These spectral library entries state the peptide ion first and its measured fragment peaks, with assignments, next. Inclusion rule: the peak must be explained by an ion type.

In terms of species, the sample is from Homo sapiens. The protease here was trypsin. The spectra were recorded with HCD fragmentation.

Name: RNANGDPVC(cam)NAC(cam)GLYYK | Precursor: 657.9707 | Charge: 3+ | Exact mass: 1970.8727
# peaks
129.1033	20 "y1-H2O";
130.0870	4 "y1-NH3";
133.0441	20 "imm(C(cam))";
136.0768	13 "b2^2+";
147.1138	10 "y1";
158.0933	7 "NA-CO internal";
169.1346	12 "PV-CO internal";
186.0888	12 "NA internal";
197.1281	3 "PV internal";
275.0827	7 "C(cam)N internal";
306.1317	3 "b6-NH3^2+";
310.1779	10 "y2";
314.6455	7 "b6^2+";
331.1443	5 "C(cam)GL internal";
346.1185	5 "C(cam)NA internal";
357.1612	2 "PVC(cam) internal";
363.1729	23 "b7^2+";
412.7063	2 "b8^2+";
456.2336	5 "b4";
473.2447	11 "y3";
513.2549	5 "b5";
574.7491	4 "y9^2+";
585.2673	3 "b11^2+";
586.3272	2 "y4";
611.2563	4 "b6-NH3";
628.2836	100 "b6";
643.3521	10 "y5";
672.8100	5 "y11^2+";
725.3350	15 "b7";
796.4128	10 "a8";
803.3809	14 "y6";
824.4080	28 "b8";
984.4241	3 "b9";
988.4579	16 "y8";
1148.4969	26 "y9"
//
Confidence in the match: firm, 99%

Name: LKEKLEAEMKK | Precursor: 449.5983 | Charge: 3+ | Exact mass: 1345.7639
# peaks
102.0558	2 "imm(E)";
104.0538	3 "imm(M)";
129.1032	100 "y1-H2O";
130.0871	11 "y1-NH3";
147.1136	14 "y1";
242.1881	2 "b2";
275.2094	3 "y2";
353.2194	3 "b3-H2O";
371.2336	6 "b3";
443.5947	4 "p-H2O^3+";
488.7810	2 "y8^2+";
499.3263	3 "b4";
535.2960	4 "y4";
544.2992	10 "y9-H2O^2+";
553.3023	12 "y9^2+";
606.3309	9 "y5";
608.3454	4 "y10-H2O^2+";
608.8368	4 "y10-NH3^2+";
617.3510	22 "y10^2+";
848.4586	8 "y7";
976.5495	3 "y8";
1072.5668	2 "b9"
//
Confidence in the match: firm, 99%

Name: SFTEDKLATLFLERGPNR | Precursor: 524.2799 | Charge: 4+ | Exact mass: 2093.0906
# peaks
102.0557	6 "imm(E)";
112.0874	6 "imm(R-NH3)";
120.0813	91 "imm(F)";
145.0983	2 "AT-CO internal";
158.0930	2 "y1-NH3";
173.0922	2 "AT internal";
175.1194	27 "y1";
185.1297	2 "LA internal";
187.1450	13 "TL-CO internal";
203.1028	17 "TE-CO internal";
207.1133	100 "a2";
213.0873	2 "TE-H2O internal";
215.1399	3 "TL internal";
231.0976	11 "TE internal";
233.1656	7 "LF-CO internal";
235.1086	10 "b2";
244.1279	11 "DK internal";
261.1603	3 "LF internal";
300.1729	7 "y5^2+";
346.1263	2 "TED internal";
357.2148	3 "DKL internal";
421.2343	3 "y7^2+";
426.2109	3 "y4-NH3";
443.2385	11 "y4";
494.7698	16 "y8^2+";
551.3162	11 "y9^2+";
551.8136	11 "y9^2+ 13C";
582.3109	3 "y5-NH3";
592.8258	2 "y10-H2O^2+";
601.8359	22 "y10^2+";
628.3491	5 "y11-H2O^2+";
628.8462	7 "y11-NH3^2+";
637.3558	42 "y11^2+";
685.3819	3 "y12-NH3^2+";
693.8976	40 "y12^2+";
711.3494	9 "y6-NH3";
757.9468	12 "y13^2+";
815.4555	15 "y14^2+";
824.4390	7 "y7-NH3";
879.9744	3 "y15^2+";
971.5057	6 "y8-NH3"
//
Confidence in the match: firm, 99%

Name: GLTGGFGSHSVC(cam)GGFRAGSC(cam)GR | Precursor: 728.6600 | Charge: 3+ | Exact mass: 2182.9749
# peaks
110.0718	57 "imm(H)";
112.0873	15 "imm(R-NH3)";
120.0811	54 "imm(F)";
131.0821	6 "TG-CO internal";
133.0433	40 "imm(C(cam))";
141.0657	4 "TG-H2O internal";
143.1181	100 "a2";
158.0930	12 "y1-NH3";
159.0767	16 "TG internal";
171.1130	39 "b2";
175.1199	34 "y1";
198.0874	8 "TGG-H2O internal";
216.0979	21 "TGG internal";
225.0981	16 "SH internal";
254.1500	10 "b3-H2O";
272.1608	7 "b3";
282.1203	4 "GSH internal";
311.1721	8 "b4-H2O";
512.7396	8 "y10^2+";
536.2250	11 "y5";
592.7559	19 "y11^2+";
607.2601	19 "y6";
638.2853	20 "y19^3+";
642.2894	27 "y12^2+";
671.9590	28 "y20^3+";
677.2947	8 "y13-NH3^2+";
685.8064	89 "y13^2+";
745.8270	9 "y14-NH3^2+";
746.3326	16 "y7-NH3";
754.3337	52 "y14^2+";
797.8506	26 "y15^2+";
817.3569	10 "y16-H2O^2+";
826.3607	76 "y16^2+";
899.8995	21 "y17^2+";
928.4082	26 "y18^2+";
948.4119	17 "y19-NH3^2+";
956.9187	55 "y19^2+";
998.4421	9 "y20-H2O^2+";
1007.4462	49 "y20^2+";
1167.4753	14 "y11-NH3";
1266.5374	8 "y12-NH3";
1353.5792	7 "y13-NH3"
//
Confidence in the match: good, 90%